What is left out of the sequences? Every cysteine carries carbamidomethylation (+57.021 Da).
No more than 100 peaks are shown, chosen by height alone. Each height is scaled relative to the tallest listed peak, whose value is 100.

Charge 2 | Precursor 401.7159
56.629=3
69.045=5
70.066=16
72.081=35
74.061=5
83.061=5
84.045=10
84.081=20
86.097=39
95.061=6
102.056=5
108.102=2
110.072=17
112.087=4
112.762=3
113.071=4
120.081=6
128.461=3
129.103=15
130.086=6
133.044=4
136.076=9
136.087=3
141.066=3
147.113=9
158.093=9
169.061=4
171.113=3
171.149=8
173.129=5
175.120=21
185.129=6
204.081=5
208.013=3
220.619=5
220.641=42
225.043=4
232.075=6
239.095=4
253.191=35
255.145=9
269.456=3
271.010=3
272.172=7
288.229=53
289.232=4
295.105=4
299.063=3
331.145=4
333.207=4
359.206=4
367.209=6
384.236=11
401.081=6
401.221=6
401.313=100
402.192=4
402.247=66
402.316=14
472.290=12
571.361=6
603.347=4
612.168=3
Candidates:
1. CAVISPR - 95%
Formula: C33H59N11O10S
Bonds covered: 5 of 6
Protein: 40S ribosomal protein S15A, putative (PF3D7_0316800, O77395)
Protein positions: 72-78
Taxon: Plasmodium falciparum
Precursor neutral mass: 801.417 Da
Order not shown by the fragments: C1-A2
Fragment ions: Imm-P at 70.066, Imm-V at 72.081, Imm-L/I at 86.097, Imm-R-NH3 at 112.087, a1+ at 133.044, y1-NH3+ at 158.093, y1+ at 175.120, a2+ at 204.081, b2+ at 232.075, y2-NH3+ at 255.145, y2+ at 272.172, b3+ at 331.145, y3+ at 359.206, y4+ at 472.290, y5+ at 571.361

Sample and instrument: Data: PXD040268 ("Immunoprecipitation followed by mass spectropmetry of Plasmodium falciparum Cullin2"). Material from Plasmodium falciparum 3D7 was analysed. Sample conditions: material: asexual blood-stage parasites (saponin-isolated); genotype: PfCullin-2-cDDHA knock-in (HA-tagged); treatment: bait PfCullin-2-HA; extract: anti-HA immunoprecipitate. For digestion, trypsin was used. Spectra were acquired by HCD fragmentation; the instrument was Q Exactive HF.